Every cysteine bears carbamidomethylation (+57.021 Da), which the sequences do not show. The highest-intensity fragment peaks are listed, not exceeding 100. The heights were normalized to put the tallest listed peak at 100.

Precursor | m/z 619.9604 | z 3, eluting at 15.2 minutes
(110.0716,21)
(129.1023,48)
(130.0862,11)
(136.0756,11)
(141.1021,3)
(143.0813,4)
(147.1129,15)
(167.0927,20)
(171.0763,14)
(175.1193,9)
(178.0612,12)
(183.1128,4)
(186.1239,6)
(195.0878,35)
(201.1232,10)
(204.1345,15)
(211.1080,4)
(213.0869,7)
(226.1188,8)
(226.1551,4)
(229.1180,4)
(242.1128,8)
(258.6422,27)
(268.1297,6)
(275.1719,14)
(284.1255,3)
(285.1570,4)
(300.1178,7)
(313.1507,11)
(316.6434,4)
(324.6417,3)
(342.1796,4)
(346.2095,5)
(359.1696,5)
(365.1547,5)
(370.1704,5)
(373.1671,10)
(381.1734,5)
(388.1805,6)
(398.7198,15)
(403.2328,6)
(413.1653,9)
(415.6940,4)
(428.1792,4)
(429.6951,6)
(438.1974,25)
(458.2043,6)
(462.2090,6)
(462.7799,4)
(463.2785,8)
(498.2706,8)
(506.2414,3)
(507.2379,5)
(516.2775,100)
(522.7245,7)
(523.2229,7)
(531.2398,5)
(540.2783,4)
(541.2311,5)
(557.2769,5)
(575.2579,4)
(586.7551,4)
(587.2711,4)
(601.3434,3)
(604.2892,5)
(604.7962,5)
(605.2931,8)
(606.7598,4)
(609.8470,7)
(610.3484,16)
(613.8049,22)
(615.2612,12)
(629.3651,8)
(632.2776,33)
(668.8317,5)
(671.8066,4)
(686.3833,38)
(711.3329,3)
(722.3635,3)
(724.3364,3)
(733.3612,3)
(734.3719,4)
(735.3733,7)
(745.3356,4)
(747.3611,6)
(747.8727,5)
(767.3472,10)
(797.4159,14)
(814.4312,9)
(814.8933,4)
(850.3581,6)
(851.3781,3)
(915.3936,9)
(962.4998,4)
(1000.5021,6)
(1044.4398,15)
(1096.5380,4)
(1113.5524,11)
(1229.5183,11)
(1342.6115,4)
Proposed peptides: {"GHP(+15.99)GPP(+15.99)GP(+15.99)P(+15.99)GEQGLP(+15.99)GAAGK": "leaning, 70%"}
Observed mass: 1856.859 Da
Interpreted peaks: {"110.0716": "H immonium", "129.1023": "y1-H2O", "130.0862": "y1-NH3", "143.0813": "internal AA", "147.1129": "y1", "167.0927": "a2", "171.0763": "internal P(+15.99)G", "183.1128": "internal PP(+15.99)-CO", "186.1239": "y2-H2O", "195.0878": "b2", "204.1345": "y2", "211.1080": "internal PP(+15.99)", "242.1128": "internal P(+15.99)GA", "258.6422": "y6 2+", "268.1297": "internal P(+15.99)GP", "275.1719": "y3", "284.1255": "internal P(+15.99)GP(+15.99)", "300.1178": "internal P(+15.99)GE", "313.1507": "internal P(+15.99)GAA", "316.6434": "b7 2+", "346.2095": "y4", "365.1547": "b4", "370.1704": "internal P(+15.99)GAAG", "373.1671": "b8 2+", "403.2328": "y5", "413.1653": "internal P(+15.99)P(+15.99)GE", "428.1792": "internal P(+15.99)GEQ", "429.6951": "b9 2+", "438.1974": "internal P(+15.99)GPP(+15.99)G", "458.2043": "b10 2+", "462.2090": "b5", "516.2775": "y6", "522.7245": "b11 2+", "523.2229": "b11 2+ isotope", "557.2769": "y12 2+", "575.2579": "b6", "586.7551": "b12 2+", "604.7962": "y13-H2O 2+", "605.2931": "y13-NH3 2+", "613.8049": "y13 2+", "615.2612": "b13 2+", "629.3651": "y7", "632.2776": "b7", "671.8066": "b14 2+", "686.3833": "y8", "745.3356": "b8", "747.3611": "y16 2+", "797.4159": "y9-NH3", "814.4312": "y9", "915.3936": "b10", "1000.5021": "y11", "1044.4398": "b11", "1096.5380": "y12-NH3", "1113.5524": "y12", "1229.5183": "b13", "1342.6115": "b14"}

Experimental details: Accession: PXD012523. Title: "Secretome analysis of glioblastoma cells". organism=Homo sapiens. Experimental condition: strain: LN308 glioblastoma cell line; material: conditioned medium (secretome); medium: serum-free DMEM; extract: ethanol-precipitated proteins, tryptic digest. Digestion protease: trypsin. Instrument: Q Exactive; fragmentation: HCD.